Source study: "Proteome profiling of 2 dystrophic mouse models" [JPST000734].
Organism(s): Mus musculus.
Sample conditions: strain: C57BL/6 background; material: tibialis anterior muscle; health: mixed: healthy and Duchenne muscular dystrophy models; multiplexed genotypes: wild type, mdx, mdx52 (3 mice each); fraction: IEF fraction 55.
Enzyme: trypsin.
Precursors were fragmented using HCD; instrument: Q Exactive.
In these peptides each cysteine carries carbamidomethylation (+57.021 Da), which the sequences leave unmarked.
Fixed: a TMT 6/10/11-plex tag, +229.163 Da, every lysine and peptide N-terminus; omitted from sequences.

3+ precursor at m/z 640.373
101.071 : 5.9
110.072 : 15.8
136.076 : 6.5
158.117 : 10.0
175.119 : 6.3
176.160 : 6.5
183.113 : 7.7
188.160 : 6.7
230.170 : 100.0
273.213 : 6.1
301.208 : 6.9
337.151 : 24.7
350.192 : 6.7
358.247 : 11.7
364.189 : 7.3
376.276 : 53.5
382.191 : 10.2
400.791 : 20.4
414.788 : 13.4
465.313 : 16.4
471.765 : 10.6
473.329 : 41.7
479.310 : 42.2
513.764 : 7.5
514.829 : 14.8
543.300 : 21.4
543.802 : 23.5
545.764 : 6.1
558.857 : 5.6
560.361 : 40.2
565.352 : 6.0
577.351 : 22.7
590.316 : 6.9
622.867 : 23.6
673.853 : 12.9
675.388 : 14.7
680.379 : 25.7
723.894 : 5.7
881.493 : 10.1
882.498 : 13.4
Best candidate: AKGLEATDDSPK (confidence 0.99)
Molecular formula: C75[13C]12H146N17[15N]3O27 | Matched intensity: 58% | From protein: Alanine--tRNA ligase, cytoplasmic (Aars1, Q8BGQ7) | Position in protein: 475-486 | Taxon: Mus musculus | Residues the ladder does not order: K2-G3
Peak labels:
101.071 : 5.9 "?"
110.072 : 15.8 "?"
136.076 : 6.5 "?"
158.117 : 10.0 "?"
175.119 : 6.3 "?"
176.160 : 6.5 "?"
183.113 : 7.7 "?"
188.160 : 6.7 "?"
230.170 : 100.0 "tag ion"
273.213 : 6.1 "a1"
301.208 : 6.9 "b1"
337.151 : 24.7 "?"
350.192 : 6.7 "?"
358.247 : 11.7 "b3^2"
364.189 : 7.3 "?"
376.276 : 53.5 "y1"
382.191 : 10.2 "?"
400.791 : 20.4 "?"
414.788 : 13.4 "b4^2"
465.313 : 16.4 "?"
471.765 : 10.6 "?"
473.329 : 41.7 "y2"
479.310 : 42.2 "b5^2"
513.764 : 7.5 "?"
514.829 : 14.8 "b6^2"
543.300 : 21.4 "?"
543.802 : 23.5 "?"
545.764 : 6.1 "?"
558.857 : 5.6 "?"
560.361 : 40.2 "y3"
565.352 : 6.0 "b7^2"
577.351 : 22.7 "?"
590.316 : 6.9 "?"
622.867 : 23.6 "b8^2"
673.853 : 12.9 "?"
675.388 : 14.7 "y4"
680.379 : 25.7 "b9^2"
723.894 : 5.7 "b10^2"
881.493 : 10.1 "?"
882.498 : 13.4 "?"